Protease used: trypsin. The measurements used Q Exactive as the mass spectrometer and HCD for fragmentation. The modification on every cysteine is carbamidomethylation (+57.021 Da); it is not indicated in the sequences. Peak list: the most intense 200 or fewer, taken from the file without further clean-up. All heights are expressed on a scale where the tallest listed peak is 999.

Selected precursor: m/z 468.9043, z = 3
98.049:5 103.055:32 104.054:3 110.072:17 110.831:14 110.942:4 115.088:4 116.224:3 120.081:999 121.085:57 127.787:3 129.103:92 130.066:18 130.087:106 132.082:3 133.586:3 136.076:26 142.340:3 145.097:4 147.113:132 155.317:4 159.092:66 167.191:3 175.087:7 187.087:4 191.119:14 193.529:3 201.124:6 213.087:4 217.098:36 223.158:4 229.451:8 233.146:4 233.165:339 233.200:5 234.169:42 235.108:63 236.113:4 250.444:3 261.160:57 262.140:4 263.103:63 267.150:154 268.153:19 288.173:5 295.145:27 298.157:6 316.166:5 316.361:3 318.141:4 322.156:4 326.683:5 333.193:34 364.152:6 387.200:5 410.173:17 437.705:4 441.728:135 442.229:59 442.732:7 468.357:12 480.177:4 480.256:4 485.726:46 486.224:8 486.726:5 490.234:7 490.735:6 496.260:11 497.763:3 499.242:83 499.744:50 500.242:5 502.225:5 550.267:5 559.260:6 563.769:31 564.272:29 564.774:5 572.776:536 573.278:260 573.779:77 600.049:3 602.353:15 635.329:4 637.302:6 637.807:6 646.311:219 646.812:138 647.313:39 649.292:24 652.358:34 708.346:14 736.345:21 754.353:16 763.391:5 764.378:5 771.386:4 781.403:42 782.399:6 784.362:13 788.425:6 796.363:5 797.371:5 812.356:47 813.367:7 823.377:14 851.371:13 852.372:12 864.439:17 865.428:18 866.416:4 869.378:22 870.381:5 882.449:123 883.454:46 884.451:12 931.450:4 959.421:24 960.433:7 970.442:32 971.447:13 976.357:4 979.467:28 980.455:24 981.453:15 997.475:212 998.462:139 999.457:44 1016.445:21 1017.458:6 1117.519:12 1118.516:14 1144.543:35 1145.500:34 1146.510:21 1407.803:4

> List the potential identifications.
LFFDTERYWK
Certainty: very high, 99%

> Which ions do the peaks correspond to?
immonium F at 120.081; immonium F iso1 at 121.085; y1-18 at 129.103; y1-17 at 130.087; immonium Y at 136.076; y1 at 147.113; immonium W at 159.092; a2 at 233.165; a2 iso1 at 234.169; int(FD-28) at 235.108; int(FD-28) iso1 at 236.113; b2 at 261.160; int(FD) at 263.103; int(FF-28) at 267.150; int(FF-28) iso1 at 268.153; int(FF) at 295.145; y2-17 at 316.166; y4^2 at 326.683; y2 at 333.193; int(FDT) at 364.152; int(TER) at 387.200; int(FFD) at 410.173; y6^2 at 441.728; y6^2 iso1 at 442.229; y6^2 iso2 at 442.732; y7-18^2 at 490.234; y7-18^2 iso1 at 490.735; y3 at 496.260; y7^2 at 499.242; y7^2 iso1 at 499.744; y7^2 iso2 at 500.242; int(DTER) at 502.225; int(TERY) at 550.267; y8-18^2 at 563.769; y8-18^2 iso1 at 564.272; y8-18^2 iso2 at 564.774; y8^2 at 572.776; y8^2 iso1 at 573.278; y8^2 iso2 at 573.779; y4-17 at 635.329; y9-18^2 at 637.302; y9-18^2 iso1 at 637.807; y9^2 at 646.311; y9^2 iso1 at 646.812; y9^2 iso2 at 647.313; y4 at 652.358; y5-18 at 763.391; y5-17 at 764.378; y5 at 781.403; y6-18 at 864.439; y6-17 at 865.428; y6 at 882.449; y6 iso1 at 883.454; y6 iso2 at 884.451; y7-18 at 979.467; y7-17 at 980.455; y7-17 iso1 at 981.453; y7 at 997.475; y8 at 1144.543

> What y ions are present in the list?
y1, y2, y3, y4, y5, y6, y7, y8 and y9.

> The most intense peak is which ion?
The ion at m/z 120.081 is immonium F, corresponding to the immonium ion of phenylalanine.

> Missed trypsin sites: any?
1, on the C-terminal side of R7.